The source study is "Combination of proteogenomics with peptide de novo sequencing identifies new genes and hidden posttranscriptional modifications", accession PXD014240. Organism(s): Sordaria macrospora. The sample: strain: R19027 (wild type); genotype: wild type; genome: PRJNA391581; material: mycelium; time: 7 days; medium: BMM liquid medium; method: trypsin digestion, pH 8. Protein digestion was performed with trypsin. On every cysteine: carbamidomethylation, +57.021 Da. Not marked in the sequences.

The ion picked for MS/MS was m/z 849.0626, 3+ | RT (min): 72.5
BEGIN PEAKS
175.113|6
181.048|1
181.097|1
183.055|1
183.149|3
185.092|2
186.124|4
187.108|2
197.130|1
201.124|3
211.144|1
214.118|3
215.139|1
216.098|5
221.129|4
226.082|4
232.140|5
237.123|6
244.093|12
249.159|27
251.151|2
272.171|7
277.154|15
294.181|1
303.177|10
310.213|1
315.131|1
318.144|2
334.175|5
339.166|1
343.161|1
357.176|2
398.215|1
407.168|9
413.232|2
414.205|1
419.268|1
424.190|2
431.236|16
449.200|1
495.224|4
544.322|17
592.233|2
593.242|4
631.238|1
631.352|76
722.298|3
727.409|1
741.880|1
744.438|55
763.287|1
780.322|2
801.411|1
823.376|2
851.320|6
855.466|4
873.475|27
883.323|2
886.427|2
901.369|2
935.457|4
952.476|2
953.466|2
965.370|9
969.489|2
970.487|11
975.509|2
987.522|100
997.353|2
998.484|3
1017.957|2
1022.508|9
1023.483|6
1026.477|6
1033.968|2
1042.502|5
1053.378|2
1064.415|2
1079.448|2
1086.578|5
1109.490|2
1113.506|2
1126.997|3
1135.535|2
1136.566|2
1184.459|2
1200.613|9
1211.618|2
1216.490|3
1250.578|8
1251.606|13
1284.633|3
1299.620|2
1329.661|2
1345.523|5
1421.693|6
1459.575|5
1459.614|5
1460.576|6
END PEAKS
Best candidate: LYW(diox)PGHDWEENVNELSLQAGR
Chance of being right: 85%
Other candidates: LYWPGHDW(diox)EENVNELSLQAGR (confidence 5%)
Too few site-determining ions to place the modification firmly.
Chemical formula: C113H161N31O37
Calculated mass: 2544.1670 Da
Share of listed intensity explained: 71%
Bond coverage: 14 of 20
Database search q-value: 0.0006
Protein: WSC domain-containing protein (SMACR_04850, A0A8S8ZXU5)
Location: 490-510
Neutral mass: 2544.166 Da
Peak annotations, assuming the first: 232.140 -> y2, 303.177 -> y3, 431.236 -> y4, 544.322 -> y5, 631.352 -> y6, 744.438 -> y7, 873.475 -> y8, 987.522 -> y9, 1086.578 -> y10, 1200.613 -> y11, 1329.661 -> y12, 277.154 -> b2, 495.224 -> b3, 901.369 -> b7, 1216.490 -> b9, 1345.523 -> b10, 1459.575 -> b11, 414.205 -> y4-NH3, 727.409 -> y7-NH3, 855.466 -> y8-H2O, 970.487 -> y9-NH3, 1113.506 -> b18-NH3(2+), 249.159 -> a2, 186.124 -> NV-CO internal, 201.124 -> LS internal, 214.118 -> NV internal, 216.098 -> EN-CO internal, 226.082 -> EN-H2O internal, 244.093 -> EN internal, 339.166 -> NEL-H2O internal, 343.161 -> ENV internal, 357.176 -> NEL internal, 407.168 -> PGHD internal, 593.242 -> PGHDW internal, 1460.576 -> b11+i